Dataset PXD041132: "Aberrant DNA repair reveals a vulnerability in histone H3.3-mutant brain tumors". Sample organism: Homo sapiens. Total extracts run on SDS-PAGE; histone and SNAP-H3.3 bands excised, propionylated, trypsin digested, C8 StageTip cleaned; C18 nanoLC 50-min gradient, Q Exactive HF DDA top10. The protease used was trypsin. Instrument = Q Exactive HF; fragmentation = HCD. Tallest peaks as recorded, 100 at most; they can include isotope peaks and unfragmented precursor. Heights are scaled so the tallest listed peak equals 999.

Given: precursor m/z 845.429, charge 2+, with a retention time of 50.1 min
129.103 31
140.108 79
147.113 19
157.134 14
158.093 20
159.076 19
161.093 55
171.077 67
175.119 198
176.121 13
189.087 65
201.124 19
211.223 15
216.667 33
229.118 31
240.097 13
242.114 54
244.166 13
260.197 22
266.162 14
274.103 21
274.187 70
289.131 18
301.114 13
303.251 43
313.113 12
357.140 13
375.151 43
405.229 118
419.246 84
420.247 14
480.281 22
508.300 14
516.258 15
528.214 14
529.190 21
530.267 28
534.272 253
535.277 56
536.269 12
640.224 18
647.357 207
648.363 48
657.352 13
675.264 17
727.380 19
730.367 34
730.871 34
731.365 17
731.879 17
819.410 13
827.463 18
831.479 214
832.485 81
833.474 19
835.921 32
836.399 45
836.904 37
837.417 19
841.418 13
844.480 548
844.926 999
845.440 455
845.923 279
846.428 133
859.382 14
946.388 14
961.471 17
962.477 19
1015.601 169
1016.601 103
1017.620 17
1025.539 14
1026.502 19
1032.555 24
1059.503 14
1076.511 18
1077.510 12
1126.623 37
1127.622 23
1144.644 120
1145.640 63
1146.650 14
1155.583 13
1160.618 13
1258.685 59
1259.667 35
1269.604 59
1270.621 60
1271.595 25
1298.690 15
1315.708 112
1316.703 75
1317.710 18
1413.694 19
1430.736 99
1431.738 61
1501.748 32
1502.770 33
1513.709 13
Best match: TSADGNEK(+56.03)K(+56.03)IEMVR - 90%
PTMs: propionylation on K8 and propionylation on K9 | Molecular formula: C70H120N20O26S | Theoretical neutral mass: 1688.8403 Da | Share of listed intensity explained: 41% | Backbone bonds with an ion: 12 of 13 | From protein: 14-3-3 protein gamma (YWHAG, P61981) | Residues: 70-83 | Precursor neutral mass: 1688.843 Da | Residues the ladder does not order: T1-S2
Fragment assignments:
534.272,y4
831.479,y6
647.357,y5
175.119,y1
1015.601,y7
1144.644,y8
405.229,y3
1315.708,y10
1016.601,y7 isotope
1430.736,y11
832.485,y6 isotope
1316.703,y10 isotope
274.187,y2
171.077,b2-H2O
189.087,b2
1145.640,y8 isotope
1431.738,y11 isotope
1258.685,y9
535.277,y4 isotope
161.093,a2
242.114,b3-H2O
648.363,y5 isotope
375.151,b4
1126.623,y8-H2O
1127.622,y8-H2O isotope
274.103,SAD internal
529.190,b6-NH3
158.093,y1-NH3
159.076,SA internal
1317.710,y10 2nd isotope
675.264,b7
1298.690,y10-NH3
516.258,y4-H2O
508.300,y7²⁺
859.382,b8
1146.650,y8 2nd isotope
176.121,y1 isotope
301.114,GNE internal
357.140,b4-H2O